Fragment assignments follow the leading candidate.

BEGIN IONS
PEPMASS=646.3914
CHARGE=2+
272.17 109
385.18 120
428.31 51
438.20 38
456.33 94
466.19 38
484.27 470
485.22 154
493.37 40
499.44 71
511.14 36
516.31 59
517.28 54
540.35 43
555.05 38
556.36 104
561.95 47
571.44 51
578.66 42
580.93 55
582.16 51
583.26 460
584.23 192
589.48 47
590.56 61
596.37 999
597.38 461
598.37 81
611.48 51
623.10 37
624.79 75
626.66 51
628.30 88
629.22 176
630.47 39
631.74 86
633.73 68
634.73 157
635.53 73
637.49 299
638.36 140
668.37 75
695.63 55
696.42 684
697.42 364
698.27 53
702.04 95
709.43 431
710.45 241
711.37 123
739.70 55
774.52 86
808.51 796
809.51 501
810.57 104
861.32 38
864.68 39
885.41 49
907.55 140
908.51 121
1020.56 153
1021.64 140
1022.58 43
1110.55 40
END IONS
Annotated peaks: 272.17 -> y2 or b3, 385.18 -> b4, 428.31 -> y4, 456.33 -> a5, 466.19 -> b5-H2O, 484.27 -> b5, 485.22 -> b5 iso1, 499.44 -> y5, 583.26 -> b6, 584.23 -> b6 iso1, 596.37 -> y6, 597.38 -> y6 iso1, 637.49 -> precursor-H2O++, 696.42 -> b7, 697.42 -> b7 iso1, 709.43 -> y7, 710.45 -> y7 iso1, 808.51 -> y8, 809.51 -> y8 iso1, 907.55 -> y9, 1020.56 -> b11 or y10
Rank 1: GVDLVVIPAGVPR (0.99)
Mods: none
Molecular formula: C59H102N16O16
Monoisotopic mass: 1290.7660 Da
Precursor error: +1.8 ppm
Bond coverage: 6 of 12
From protein: malate dehydrogenase (KP509_28G059400, A0A8T2REE3)
Neutral mass: 1290.768 Da
Residues whose order the peaks leave open: G1-L4, G10-R13

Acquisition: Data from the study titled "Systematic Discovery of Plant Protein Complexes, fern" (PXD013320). Sample from Ceratopteris richardii. Frozen fronds powdered, extracted in Tris/NaCl/NP40 buffer, fractionated by SEC (BioSep SEC-s4000), SP3 bead digestion with trypsin, C18 desalting, Orbitrap Fusion data-dependent CID, 75 min gradient. Digestion protease: trypsin. Data acquired on Orbitrap Fusion. The fragment scans are low resolution (about ±0.5 m/z).